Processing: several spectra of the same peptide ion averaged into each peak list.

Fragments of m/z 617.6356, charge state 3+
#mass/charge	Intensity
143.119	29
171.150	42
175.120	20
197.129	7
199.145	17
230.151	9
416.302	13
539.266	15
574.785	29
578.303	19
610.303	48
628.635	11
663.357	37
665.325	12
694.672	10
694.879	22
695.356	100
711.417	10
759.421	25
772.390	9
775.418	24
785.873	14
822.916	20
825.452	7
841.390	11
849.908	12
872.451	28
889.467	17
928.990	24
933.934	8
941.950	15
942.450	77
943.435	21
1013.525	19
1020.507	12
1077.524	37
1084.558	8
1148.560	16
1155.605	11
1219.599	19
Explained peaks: {"175.120": "y1", "416.302": "y3", "775.418": "y6", "889.467": "y7", "1020.507": "y8", "1077.524": "y9", "539.266": "y9^2", "1148.560": "y10", "574.785": "y10^2", "1219.599": "y11", "610.303": "y11^2", "695.356": "y13^2", "711.417": "y6-64", "825.452": "y7-64", "1013.525": "y9-64", "1084.558": "y10-64", "1155.605": "y11-64", "578.303": "y11-64^2", "663.357": "y13-64^2"}
Rank 1: EGM[+15.9949]KAVAAGMNPM[+15.9949]DLKR (confidence 98%)
Mods: oxidation on M3 and oxidation on M13
Elemental formula: C75H131N23O25S3
Monoisotopic mass: 1849.8849 Da
Share of listed intensity explained: 52%

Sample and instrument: This one is from Escherichia coli. Fragmented using HCD.